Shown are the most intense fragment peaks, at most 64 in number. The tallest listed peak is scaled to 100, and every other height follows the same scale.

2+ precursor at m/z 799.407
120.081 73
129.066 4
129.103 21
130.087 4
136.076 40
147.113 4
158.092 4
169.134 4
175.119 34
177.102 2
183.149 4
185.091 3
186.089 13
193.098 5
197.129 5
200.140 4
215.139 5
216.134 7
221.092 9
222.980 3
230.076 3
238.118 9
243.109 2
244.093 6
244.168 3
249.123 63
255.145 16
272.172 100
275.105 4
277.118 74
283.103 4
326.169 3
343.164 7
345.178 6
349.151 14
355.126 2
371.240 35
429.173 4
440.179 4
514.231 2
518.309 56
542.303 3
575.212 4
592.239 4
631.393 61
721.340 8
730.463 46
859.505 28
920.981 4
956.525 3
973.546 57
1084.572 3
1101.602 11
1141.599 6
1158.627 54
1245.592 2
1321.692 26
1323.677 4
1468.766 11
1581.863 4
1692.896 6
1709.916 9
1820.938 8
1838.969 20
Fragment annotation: {"175.119": "y1 +R", "272.172": "y2 +P", "371.240": "y3 +V", "518.309": "y4 +F", "631.393": "y5 +I", "730.463": "y6 +V", "859.505": "y7 +E", "973.546": "y8 +N", "1101.602": "y9 +Q", "1158.627": "y10 +G", "1321.692": "y11 +Y", "277.118": "b2 +FE", "440.179": "b3 +Y", "158.092": "y1-NH3", "255.145": "y2-NH3", "956.525": "y8-NH3", "1084.572": "y9-NH3", "542.303": "y9-H2O++", "1141.599": "y10-NH3", "249.123": "a2", "169.134": "int. VP-CO", "186.089": "int. GQ", "193.098": "int. YG-CO", "197.129": "int. VP", "221.092": "int. YG", "243.109": "int. QN", "244.093": "int. NE", "343.164": "int. NEV", "349.151": "int. YGQ", "429.173": "int. GQNE", "120.081": "imm F", "136.076": "imm Y"}
Best hit: FEYGQNEVIFVPR (99%)
Chemical formula: C75H108N18O21
Backbone bonds with an ion: 11 of 12
Protein: Protein PBDC1 homolog (BJF96_g1215, A0A2J8E799)
Location: 121-133
Species: Verticillium dahliae
Measured neutral mass: 1596.799 Da
Residues the ladder does not order: F1-E2

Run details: Organism: Verticillium dahliae JR2. Conditions of this sample: strain: JR2; material: mycelium; medium: potato dextrose medium; time: 5 days growth; extract: GFP-Trap pull-down eluate. Digestion: trypsin. Analysis was carried out on Q Exactive HF. Charge deconvolution was applied to those fragments whose charge was readable.